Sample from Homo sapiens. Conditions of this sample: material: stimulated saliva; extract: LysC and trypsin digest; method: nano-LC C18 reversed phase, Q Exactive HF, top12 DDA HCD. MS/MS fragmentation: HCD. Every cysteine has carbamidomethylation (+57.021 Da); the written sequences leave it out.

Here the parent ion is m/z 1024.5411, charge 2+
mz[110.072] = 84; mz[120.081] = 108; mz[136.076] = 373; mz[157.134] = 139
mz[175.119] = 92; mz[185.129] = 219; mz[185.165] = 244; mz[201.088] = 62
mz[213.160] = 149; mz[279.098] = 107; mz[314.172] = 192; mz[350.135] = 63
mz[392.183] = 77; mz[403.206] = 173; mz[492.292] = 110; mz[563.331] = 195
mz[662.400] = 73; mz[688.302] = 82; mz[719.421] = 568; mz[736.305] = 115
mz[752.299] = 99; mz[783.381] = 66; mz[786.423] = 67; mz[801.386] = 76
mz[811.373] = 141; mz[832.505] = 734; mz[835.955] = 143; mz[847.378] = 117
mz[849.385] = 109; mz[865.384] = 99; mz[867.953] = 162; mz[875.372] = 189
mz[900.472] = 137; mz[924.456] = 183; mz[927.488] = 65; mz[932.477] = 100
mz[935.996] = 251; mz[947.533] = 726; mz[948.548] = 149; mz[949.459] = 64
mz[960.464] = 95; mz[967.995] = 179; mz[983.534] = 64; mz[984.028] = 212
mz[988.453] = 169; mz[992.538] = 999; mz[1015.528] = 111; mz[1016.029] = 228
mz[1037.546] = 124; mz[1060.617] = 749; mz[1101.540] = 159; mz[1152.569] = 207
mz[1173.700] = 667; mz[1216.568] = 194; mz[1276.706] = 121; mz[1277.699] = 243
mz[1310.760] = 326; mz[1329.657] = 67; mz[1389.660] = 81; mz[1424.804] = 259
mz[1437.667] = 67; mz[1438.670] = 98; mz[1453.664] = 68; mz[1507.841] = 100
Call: IAEYM[Oxidation]NHLIDIGVAGFRL - 50%; or IAEYM[Oxidation]NHLIDIGVAGFRI - 50%
Precursor neutral mass: 2047.068 Da
Identified fragments for the first candidate:
| m/z | ion |
|---|---|
| 492.292 | y4 |
| 563.331 | y5 |
| 662.400 | y6 |
| 719.421 | y7 |
| 832.505 | y8 |
| 947.533 | y9 |
| 1060.617 | y10 |
| 1173.700 | y11 |
| 1310.760 | y12 |
| 1424.804 | y13 |
| 786.423 | y14(2+) |
| 867.953 | y15(2+) |
| 932.477 | y16(2+) |
| 967.995 | y17(2+) |
| 185.129 | b2 |
| 314.172 | b3 |
| 875.372 | b7 |
| 988.453 | b8 |
| 1101.540 | b9 |
| 1216.568 | b10 |
| 1329.657 | b11 |
| 1507.841 | y14-CH4SO |
| 835.955 | y15-CH4SO(2+) |
| 900.472 | y16-CH4SO(2+) |
| 935.996 | y17-CH4SO(2+) |
| 811.373 | b7-CH4SO |
| 924.456 | b8-CH4SO |
| 1037.546 | b9-CH4SO |
| 1152.569 | b10-CH4SO |
| 157.134 | a2 |
| 847.378 | a7 |
| 960.464 | a8 |
| 992.538 | precursor-CH4SO(2+) |
| 1015.528 | precursor-H2O(2+) |
| 1016.029 | precursor-NH3(2+) |
| 201.088 | int AE |
| 110.072 | imm. H |
| 120.081 | imm. F |
| 136.076 | imm. Y |